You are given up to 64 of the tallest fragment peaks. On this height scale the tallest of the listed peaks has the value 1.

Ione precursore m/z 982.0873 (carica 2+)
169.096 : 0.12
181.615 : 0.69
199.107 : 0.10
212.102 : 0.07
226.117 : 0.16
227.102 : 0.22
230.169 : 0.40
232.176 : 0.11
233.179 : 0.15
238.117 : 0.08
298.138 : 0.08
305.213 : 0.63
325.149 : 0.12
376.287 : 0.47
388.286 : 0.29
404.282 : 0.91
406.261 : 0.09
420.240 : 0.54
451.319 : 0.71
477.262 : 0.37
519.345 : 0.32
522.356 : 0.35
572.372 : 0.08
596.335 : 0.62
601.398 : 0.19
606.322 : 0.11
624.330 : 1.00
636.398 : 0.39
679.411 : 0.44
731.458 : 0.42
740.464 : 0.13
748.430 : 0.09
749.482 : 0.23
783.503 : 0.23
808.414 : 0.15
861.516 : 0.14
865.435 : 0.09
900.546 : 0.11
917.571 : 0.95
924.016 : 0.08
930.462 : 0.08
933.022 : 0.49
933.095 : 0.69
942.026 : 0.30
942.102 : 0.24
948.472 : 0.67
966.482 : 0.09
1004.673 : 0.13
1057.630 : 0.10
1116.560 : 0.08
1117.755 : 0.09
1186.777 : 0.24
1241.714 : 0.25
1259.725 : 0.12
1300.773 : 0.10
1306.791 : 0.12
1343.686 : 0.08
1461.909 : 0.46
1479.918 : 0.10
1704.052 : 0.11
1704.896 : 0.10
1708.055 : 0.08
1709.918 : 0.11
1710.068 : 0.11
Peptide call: (+304.21)-VPAK(+304.21)LS(+79.97)PMK(+304.21)
Estimated probability: 0.99
Alternative assignments: none found
Formula: C68[13C]21H155N14[15N]6O23PS; Monoisotopic mass: 1962.1559 Da; Intensity explained: 33%; Bond coverage: 6 of 8; Protein match: Nuclear pore complex protein Nup214 (NUP214, P35658); Species: Homo sapiens
Assignments:
169.096 : 0.12 = ?
181.615 : 0.69 = ?
199.107 : 0.10 = ?
212.102 : 0.07 = ?
226.117 : 0.16 = ?
227.102 : 0.22 = ?
230.169 : 0.40 = ?
232.176 : 0.11 = ?
233.179 : 0.15 = ?
238.117 : 0.08 = ?
298.138 : 0.08 = ?
305.213 : 0.63 = whole tag
325.149 : 0.12 = ?
376.287 : 0.47 = a1
388.286 : 0.29 = ?
404.282 : 0.91 = b1
406.261 : 0.09 = ?
420.240 : 0.54 = ?
451.319 : 0.71 = y1
477.262 : 0.37 = ?
519.345 : 0.32 = ?
522.356 : 0.35 = ?
572.372 : 0.08 = b3
596.335 : 0.62 = ?
601.398 : 0.19 = int PAK(+304.21)
606.322 : 0.11 = ?
624.330 : 1.00 = ?
636.398 : 0.39 = ?
679.411 : 0.44 = y3
731.458 : 0.42 = y8-H3PO4(2+)
740.464 : 0.13 = ?
748.430 : 0.09 = y4-H3PO4
749.482 : 0.23 = ?
783.503 : 0.23 = ?
808.414 : 0.15 = ?
861.516 : 0.14 = y5-H3PO4
865.435 : 0.09 = ?
900.546 : 0.11 = ?
917.571 : 0.95 = ?
924.016 : 0.08 = ?
930.462 : 0.08 = ?
933.022 : 0.49 = ?
933.095 : 0.69 = precursor-H3PO4(2+)
942.026 : 0.30 = ?
942.102 : 0.24 = ?
948.472 : 0.67 = ?
966.482 : 0.09 = ?
1004.673 : 0.13 = b4
1057.630 : 0.10 = ?
1116.560 : 0.08 = ?
1117.755 : 0.09 = b5
1186.777 : 0.24 = b6-H3PO4
1241.714 : 0.25 = ?
1259.725 : 0.12 = ?
1300.773 : 0.10 = ?
1306.791 : 0.12 = ?
1343.686 : 0.08 = ?
1461.909 : 0.46 = y8-H3PO4
1479.918 : 0.10 = ?
1704.052 : 0.11 = ?
1704.896 : 0.10 = ?
1708.055 : 0.08 = ?
1709.918 : 0.11 = ?
1710.068 : 0.11 = ?

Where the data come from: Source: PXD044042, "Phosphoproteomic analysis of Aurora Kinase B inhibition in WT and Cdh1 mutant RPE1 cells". Biological source: Homo sapiens. Sample details: strain: RPE1; material: cells; tmt mix: wild type and Cdh1 mutant, barasertib and untreated. The peptides result from digestion with trypsin. Instrument: Orbitrap Eclipse (fragmentation by HCD).